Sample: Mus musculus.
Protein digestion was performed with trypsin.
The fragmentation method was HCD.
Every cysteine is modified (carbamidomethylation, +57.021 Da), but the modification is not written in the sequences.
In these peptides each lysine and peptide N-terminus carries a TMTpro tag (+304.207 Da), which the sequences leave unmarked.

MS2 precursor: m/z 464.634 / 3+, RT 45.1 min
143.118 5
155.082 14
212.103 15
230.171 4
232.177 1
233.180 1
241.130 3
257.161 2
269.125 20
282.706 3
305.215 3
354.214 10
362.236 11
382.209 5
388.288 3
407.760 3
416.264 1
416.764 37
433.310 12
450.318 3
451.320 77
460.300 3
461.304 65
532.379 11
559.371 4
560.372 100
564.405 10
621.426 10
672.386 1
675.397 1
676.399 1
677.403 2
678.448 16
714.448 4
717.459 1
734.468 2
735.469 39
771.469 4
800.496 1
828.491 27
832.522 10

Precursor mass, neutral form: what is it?
It is 1390.880 Da, since (m/z − 1.00728) × 3 gives that value.

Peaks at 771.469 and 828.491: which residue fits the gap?
It works out to 57.022, which fits glycine (G) (residue mass 57.021).

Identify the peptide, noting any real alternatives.
GVVPGGGLK (confident, 99%)

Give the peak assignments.
int PG 155.08
int PGG 212.10
int PGGG 269.13
y2++ 282.71
tag ion 305.22
b1 362.24
int PGGGL 382.21
y6++ 416.76
a2 433.31
y1 451.32
b2 461.30
a3 532.38
b3 560.37
y2 564.41
y3 621.43
y4 678.45
b5 714.45
y5 735.47
b6 771.47
a7 800.50
b7 828.49
y6 832.52

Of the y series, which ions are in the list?
y1, y2, y3, y4, y5 and y6.

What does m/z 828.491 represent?
mz=828.491; ion=b7; description=the first 7 residues (GVVPGGG), charge 1+

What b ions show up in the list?
b1, b2, b3, b5, b6 and b7.